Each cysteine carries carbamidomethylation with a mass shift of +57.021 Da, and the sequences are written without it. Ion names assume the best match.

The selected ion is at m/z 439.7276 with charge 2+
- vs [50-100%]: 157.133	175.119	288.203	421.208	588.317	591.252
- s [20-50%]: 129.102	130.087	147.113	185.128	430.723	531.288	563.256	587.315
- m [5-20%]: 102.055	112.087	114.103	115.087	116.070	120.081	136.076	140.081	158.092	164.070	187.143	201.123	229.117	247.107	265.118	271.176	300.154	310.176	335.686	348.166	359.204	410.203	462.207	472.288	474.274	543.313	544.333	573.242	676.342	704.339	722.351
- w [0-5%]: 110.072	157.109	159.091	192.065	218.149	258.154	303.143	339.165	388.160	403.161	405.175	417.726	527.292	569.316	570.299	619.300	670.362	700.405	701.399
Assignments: y1 (175.12) | y2 (288.20) | y5 (531.29) | b1 (192.07) | b2 (348.17) | b4 (462.21) | b5 (591.25) | b6 (704.34) | y1-H2O (157.11) | y1-NH3 (158.09) | y2-NH3 (271.18) | y6-NH3 (670.36) | y6-NH3(2+) (335.69) | b3-NH3 (388.16) | b5-H2O (573.24) | a1 (164.07) | a5 (563.26) | a6 (676.34) | precursor-H2O(2+) (430.72) | GEI internal (300.15) | E immonium (102.06) | R-NH3 immonium (112.09) | Y immonium (136.08)
Peptide candidates: {"(+27.99)-YRGGEIR": 0.90}
Monoisotopic mass: 877.4406 Da; Precursor error: +0.0 ppm; Cleavages seen: 5 of 6; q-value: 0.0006; Source protein: Cytochrome b-c1 complex subunit 2, mitochondrial (Uqcrc2, Q9DB77); Location: 253-259; Organism: Mus musculus; Neutral mass: 877.441 Da; Stretches of unproven order: none

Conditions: The sample was taken from Mus musculus. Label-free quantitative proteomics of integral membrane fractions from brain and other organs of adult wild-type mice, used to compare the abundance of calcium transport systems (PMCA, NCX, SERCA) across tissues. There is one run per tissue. Sample details: genotype: wild type; material: heart; extract: integral membrane fraction (carbonate-extracted); time: adult. Enzyme: trypsin.